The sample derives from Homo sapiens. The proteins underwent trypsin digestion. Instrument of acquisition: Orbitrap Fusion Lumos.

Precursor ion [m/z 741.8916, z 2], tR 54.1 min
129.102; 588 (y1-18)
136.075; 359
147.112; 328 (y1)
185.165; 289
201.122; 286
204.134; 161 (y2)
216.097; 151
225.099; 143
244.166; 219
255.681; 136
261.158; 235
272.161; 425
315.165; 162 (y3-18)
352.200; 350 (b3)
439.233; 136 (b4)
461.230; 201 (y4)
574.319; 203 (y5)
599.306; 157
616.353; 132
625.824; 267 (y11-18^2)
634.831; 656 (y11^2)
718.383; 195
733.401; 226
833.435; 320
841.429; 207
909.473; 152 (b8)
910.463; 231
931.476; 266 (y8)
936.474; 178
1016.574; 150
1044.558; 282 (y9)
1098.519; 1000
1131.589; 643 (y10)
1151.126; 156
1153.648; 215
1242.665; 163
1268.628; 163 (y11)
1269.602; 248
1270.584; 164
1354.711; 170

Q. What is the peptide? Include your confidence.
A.
#1 TLHSIDLEIQEGK (0.99)